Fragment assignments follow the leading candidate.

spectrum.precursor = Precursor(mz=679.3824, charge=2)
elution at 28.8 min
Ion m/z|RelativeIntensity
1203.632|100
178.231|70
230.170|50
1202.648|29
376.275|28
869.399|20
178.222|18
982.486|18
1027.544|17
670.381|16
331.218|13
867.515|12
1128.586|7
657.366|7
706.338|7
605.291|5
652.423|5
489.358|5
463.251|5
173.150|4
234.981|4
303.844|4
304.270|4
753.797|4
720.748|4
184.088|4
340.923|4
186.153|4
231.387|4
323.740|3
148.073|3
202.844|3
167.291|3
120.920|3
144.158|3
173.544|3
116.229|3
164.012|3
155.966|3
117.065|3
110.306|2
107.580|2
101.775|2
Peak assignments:
  376.275 y1 +K(+229.16)
  489.358 y2 +I
  652.423 y3 +Y
  867.515 y6 +GGT
  1027.544 y7 +C(+57.02)
  331.218 b1 +(+229.16)-T
  605.291 b4 +C(+57.02)GG
  706.338 b5 +T
  869.399 b6 +Y
  982.486 b7 +I
  463.251 a2
  670.381 prec-18^2
  230.170 whole tag
Potential peptides: {"(+229.16)-TC(+57.02)GGTYIK(+229.16)": "secure, 99%"}
Mods: a TMT 6/10/11-plex tag on the N-terminus, carbamidomethylation on C2 and a TMT 6/10/11-plex tag on K8
Molecular formula: C54[13C]8H102N12[15N]2O17S
Theoretical neutral mass: 1356.7477 Da
Precursor mass error: +1.9 ppm
Intensity explained: 39%
Bonds covered: 6 of 7
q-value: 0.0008
Taxon: Rattus norvegicus
Precursor neutral mass: 1356.750 Da

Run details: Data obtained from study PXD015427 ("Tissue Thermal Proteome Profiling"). The sample under study is from Rattus norvegicus. Proteins were subjected to digestion with trypsin. Spectra were acquired by HCD fragmentation; the instrument was Q Exactive.